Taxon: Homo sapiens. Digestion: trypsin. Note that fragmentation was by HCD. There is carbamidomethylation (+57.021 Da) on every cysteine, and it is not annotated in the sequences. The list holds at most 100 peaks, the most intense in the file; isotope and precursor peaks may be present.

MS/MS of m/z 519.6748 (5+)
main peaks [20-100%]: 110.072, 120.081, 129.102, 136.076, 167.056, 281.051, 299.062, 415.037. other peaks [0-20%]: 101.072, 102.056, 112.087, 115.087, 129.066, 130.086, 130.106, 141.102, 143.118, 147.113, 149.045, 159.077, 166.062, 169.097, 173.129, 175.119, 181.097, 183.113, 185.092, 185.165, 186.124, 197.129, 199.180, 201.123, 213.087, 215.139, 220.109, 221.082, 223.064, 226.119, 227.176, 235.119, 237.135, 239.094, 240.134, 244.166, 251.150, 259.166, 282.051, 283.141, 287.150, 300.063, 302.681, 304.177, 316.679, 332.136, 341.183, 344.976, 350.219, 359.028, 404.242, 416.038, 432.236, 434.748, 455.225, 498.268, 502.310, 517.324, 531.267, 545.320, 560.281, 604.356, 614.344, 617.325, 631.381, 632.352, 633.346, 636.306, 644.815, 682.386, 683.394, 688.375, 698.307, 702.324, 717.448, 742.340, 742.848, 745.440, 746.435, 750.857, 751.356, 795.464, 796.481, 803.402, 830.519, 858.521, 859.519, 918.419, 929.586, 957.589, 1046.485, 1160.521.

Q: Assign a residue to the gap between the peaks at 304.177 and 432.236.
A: Delta = 128.059; match: glutamine (Q) (residue mass 128.059).

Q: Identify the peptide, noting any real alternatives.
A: FRQLSILVHPDKNQDDADRAQK [99%]

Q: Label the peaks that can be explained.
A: 101.072 Q immonium, 110.072 H immonium, 112.087 R-17 immonium, 120.081 F immonium, 129.102 y1-18, 130.086 y1-17, 130.106 y1-18+i, 147.113 y1, 287.150 b2-17, 304.177 b2, 316.679 b5^2, 341.183 internal-PDK, 350.219 internal-LVH, 404.242 a3, 432.236 b3, 455.225 internal-PDKN, 502.310 y4, 517.324 a4, 545.320 b4, 604.356 a5, 614.344 b5-18, 632.352 b5, 636.306 y11-17^2, 644.815 y11^2, 688.375 y6, 698.307 internal-PDKNQD, 702.324 y12^2, 742.340 y13-17^2, 742.848 y13-17^2+i, 745.440 b6, 750.857 y13^2, 751.356 y13^2+i, 803.402 y7, 830.519 a7, 858.521 b7, 859.519 b7+i, 918.419 y8, 957.589 b8, 1046.485 y9, 1160.521 y10

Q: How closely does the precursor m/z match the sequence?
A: The error is +0.6 ppm relative to the theoretical m/z of 519.6745.

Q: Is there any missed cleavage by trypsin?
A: Cleavage was missed after R2, K12 and R19, for a total of 3.